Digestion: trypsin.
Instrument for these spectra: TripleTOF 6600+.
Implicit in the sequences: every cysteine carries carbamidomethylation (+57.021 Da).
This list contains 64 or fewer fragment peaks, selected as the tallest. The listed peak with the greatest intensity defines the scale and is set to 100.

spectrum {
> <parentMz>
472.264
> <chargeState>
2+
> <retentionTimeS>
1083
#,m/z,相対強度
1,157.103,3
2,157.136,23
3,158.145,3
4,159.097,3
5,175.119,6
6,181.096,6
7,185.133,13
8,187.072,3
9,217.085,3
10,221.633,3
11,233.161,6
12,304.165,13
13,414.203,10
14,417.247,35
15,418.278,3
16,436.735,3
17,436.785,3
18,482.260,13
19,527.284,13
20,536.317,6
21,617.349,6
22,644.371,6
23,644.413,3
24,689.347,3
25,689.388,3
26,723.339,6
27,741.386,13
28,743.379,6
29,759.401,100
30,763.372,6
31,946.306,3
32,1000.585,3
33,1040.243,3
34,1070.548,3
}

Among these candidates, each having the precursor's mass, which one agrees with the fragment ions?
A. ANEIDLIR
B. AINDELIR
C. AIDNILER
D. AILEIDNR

Option: C; peptide: AIDNILER. Looking at matched b and y ions, we get 1 for A, 3 for B, 7 for C and 2 for D.

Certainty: confident
Peak annotations: {"a2": 157.136, "y1": 175.119, "y2": 304.165, "b4": 414.203, "y3": 417.247, "b5": 527.284, "y5": 644.371, "y6-H2O": 741.386, "y6": 759.401}